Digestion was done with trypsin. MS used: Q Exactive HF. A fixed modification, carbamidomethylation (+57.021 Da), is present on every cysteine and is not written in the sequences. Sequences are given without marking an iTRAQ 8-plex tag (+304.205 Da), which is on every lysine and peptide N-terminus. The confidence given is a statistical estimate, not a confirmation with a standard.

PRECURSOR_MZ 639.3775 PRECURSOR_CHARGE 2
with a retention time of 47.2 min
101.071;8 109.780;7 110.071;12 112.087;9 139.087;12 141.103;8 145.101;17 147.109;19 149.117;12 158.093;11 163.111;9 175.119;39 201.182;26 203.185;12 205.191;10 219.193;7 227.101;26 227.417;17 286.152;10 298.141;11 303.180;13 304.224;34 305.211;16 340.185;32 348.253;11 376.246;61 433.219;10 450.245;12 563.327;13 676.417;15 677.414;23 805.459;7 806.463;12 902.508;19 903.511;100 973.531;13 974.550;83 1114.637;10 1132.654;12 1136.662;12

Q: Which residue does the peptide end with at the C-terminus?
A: R, arginine.

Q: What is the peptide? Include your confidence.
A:
#1 APELLFGAR	0.99

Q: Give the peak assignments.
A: y1 at 175.119; y3 at 303.180; y4 at 450.245; y5 at 563.327; y6 at 676.417; y7 at 805.459; y8 at 902.508; b1 at 376.246; y1-NH3 at 158.093; y3-NH3 at 286.152; y4-NH3 at 433.219; a1 at 348.253; int(PEL) at 340.185; Imm-R-NH3 at 112.087; cleaved tag at 305.211

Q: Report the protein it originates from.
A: Cyclin-dependent kinase 7 (CDK7, A0A452FV92), residues 180 to 188.